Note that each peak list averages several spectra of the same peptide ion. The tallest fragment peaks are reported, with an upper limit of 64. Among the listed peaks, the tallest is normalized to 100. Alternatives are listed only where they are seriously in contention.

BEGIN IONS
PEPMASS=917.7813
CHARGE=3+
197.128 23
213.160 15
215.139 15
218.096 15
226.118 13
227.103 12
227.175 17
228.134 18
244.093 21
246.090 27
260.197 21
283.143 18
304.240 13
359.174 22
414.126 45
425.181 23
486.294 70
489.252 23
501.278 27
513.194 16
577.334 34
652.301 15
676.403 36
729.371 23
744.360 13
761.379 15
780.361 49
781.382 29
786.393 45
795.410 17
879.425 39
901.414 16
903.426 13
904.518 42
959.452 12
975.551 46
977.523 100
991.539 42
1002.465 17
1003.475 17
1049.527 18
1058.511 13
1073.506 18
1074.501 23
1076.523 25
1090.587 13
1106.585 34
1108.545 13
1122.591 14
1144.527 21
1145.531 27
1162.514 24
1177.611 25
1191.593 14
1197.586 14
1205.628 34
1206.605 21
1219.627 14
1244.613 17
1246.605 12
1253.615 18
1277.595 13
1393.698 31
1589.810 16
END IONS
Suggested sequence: FNDSQSLSPWPVSEAMADIVTTSLR [90%]
Mods: none | Formula: C120H187N31O41S | Calculated mass: 2750.3221 Da | Matched intensity: 28% | Species: Escherichia coli | Order not shown by the fragments: F1-W10, P11-V12, S13-E14, D18-I19, T21-R25
Annotation: {"y5": 577.334, "y6": 676.403, "y8": 904.518, "y9": 975.551, "y10": 1106.585, "y11": 1177.611, "y13": 1393.698, "y15": 1589.810, "y15(2+)": 795.410, "b10": 1162.514, "y15-18(2+)": 786.393, "y16-18(2+)": 879.425, "b10-18": 1144.527, "b10-18 isotope": 1145.531}

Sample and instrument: Sample source (organism): Escherichia coli. For these spectra the fragmentation method was HCD.